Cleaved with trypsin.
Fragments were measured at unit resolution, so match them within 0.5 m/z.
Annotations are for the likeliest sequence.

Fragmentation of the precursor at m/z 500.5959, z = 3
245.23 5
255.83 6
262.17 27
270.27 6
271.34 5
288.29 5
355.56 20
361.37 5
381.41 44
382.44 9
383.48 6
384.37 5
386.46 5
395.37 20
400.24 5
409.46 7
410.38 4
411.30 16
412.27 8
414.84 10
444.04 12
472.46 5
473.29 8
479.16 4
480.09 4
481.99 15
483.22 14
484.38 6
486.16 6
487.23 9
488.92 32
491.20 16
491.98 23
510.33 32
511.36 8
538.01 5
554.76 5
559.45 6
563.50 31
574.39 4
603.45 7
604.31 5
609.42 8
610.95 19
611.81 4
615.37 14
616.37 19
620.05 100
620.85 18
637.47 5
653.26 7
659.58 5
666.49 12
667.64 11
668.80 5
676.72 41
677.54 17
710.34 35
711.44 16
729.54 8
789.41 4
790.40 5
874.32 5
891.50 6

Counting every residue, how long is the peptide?
Residue count: 13.

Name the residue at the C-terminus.
Lysine, written K.

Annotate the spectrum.
y11²⁺ = 620.05; y12²⁺ = 676.72; y4 = 510.33; y10²⁺ = 563.50; b2 = 262.17; y11-H2O²⁺ = 610.95; y3 = 411.30; y6 = 666.49; y4 isotope = 511.36; y5 = 609.42; b4-NH3 = 473.29; b8 = 891.50

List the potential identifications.
FNIDKDTGVVTYK
Reliability: 99%